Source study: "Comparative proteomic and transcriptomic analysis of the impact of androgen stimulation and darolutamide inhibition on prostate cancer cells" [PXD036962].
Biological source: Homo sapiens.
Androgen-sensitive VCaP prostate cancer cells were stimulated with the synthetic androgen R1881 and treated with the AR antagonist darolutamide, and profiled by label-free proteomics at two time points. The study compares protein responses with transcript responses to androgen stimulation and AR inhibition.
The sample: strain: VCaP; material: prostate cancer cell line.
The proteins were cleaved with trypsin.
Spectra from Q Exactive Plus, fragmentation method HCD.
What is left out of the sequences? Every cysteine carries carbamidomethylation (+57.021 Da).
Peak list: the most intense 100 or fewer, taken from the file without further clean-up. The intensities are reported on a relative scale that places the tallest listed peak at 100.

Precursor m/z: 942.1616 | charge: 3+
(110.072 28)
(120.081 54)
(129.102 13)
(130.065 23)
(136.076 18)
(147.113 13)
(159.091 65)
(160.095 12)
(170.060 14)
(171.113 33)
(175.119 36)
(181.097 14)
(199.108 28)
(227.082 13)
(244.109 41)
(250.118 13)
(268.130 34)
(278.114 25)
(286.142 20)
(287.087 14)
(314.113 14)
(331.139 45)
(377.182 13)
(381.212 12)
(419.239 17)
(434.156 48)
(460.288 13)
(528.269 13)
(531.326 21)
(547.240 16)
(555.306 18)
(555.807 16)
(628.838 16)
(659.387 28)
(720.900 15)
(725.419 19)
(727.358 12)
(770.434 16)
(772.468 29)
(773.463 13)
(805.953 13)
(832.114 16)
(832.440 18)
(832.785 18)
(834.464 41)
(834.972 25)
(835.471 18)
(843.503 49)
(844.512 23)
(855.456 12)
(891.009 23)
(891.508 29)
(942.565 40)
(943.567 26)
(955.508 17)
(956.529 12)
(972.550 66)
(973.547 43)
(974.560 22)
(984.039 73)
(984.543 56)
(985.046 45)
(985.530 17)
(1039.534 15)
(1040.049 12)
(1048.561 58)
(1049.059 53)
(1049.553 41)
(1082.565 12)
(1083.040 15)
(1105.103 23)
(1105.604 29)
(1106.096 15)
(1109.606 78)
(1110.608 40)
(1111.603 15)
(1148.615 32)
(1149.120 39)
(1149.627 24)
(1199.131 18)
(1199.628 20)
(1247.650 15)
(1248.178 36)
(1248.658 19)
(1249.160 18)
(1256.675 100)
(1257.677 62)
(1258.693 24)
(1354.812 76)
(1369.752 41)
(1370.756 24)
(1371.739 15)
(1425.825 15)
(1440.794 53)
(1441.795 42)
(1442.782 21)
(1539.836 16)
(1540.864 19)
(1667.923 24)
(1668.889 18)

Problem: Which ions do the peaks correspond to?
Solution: 1256.675 y11, 1109.606 y10, 984.039 y19(2+), 972.550 y9, 159.091 Imm-W, 1257.677 y11 M+1, 1048.561 y20(2+), 984.543 y19(2+) M+1, 120.081 Imm-F, 1440.794 y13, 1049.059 y20(2+) M+1, 843.503 y8, 331.139 b3, 985.046 y19(2+) M+2, 973.547 y9 M+1, 1441.795 y13 M+1, 834.464 y16(2+), 1369.752 y12, 1049.553 y20(2+) M+2, 244.109 b2, 1110.608 y10 M+1, 1149.120 y22(2+) M+1, 175.119 y1, 268.130 int. SPT-H2O, 171.113 int. LG, 1148.615 y22(2+), 891.508 y17(2+) M+1, 772.468 y7, 1105.604 y21(2+) M+1, 110.072 Imm-H, 659.387 y6, 199.108 int. PT, 834.972 y16(2+) M+1, 1667.923 y16, 1370.756 y12 M+1, 1149.627 y22(2+) M+2, 891.009 y17(2+), 844.512 y8 M+1, 1105.103 y21(2+), 531.326 y5, 1199.628 y23(2+) M+1, 286.142 int. SPT, 835.471 y16(2+) M+2, 555.306 y10(2+), 1199.131 y23(2+), 628.838 y11(2+), 770.434 y14(2+), 555.807 y10(2+) M+1, 832.114 y24(3+), 720.900 y13(2+), 1111.603 y10 M+2, 1106.096 y21(2+) M+2, 181.097 int. PT-H2O, 460.288 y4, 528.269 int. PTSLE, 805.953 y15(2+), 160.095 Imm-W M+1, 1040.049 y20-NH3(2+)

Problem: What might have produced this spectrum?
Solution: WGSPTSLEGELGAVAIFHEALQATALR [99%]